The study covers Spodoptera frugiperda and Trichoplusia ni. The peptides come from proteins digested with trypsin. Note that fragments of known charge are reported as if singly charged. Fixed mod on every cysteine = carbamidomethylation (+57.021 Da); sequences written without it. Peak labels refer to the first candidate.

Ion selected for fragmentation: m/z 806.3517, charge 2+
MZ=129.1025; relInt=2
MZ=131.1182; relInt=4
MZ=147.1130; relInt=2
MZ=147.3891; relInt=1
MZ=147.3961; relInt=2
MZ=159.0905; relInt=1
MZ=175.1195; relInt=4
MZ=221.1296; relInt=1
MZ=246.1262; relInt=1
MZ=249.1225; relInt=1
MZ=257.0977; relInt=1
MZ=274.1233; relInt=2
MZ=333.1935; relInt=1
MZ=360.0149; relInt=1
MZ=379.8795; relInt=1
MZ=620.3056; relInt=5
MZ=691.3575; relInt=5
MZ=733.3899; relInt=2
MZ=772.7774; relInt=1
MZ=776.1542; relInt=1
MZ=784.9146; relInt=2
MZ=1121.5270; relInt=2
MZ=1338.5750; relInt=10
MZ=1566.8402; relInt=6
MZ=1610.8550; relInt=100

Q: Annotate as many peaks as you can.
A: y1-H2O = 129.1025 | y1 = 147.1130 | immonium W = 159.0905 | a2 = 246.1262 | b2 = 274.1233 | y2 = 333.1935 | y5 = 620.3056 | y6 = 733.3899 | y9 = 1121.5270 | y11 = 1338.5750

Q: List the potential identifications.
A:
- ICGCDCLLSAEWK: confident

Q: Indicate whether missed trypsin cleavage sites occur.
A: None were missed.

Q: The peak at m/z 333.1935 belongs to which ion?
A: That peak, m/z 333.1935, is y2: the last 2 residues (WK), charge 1+.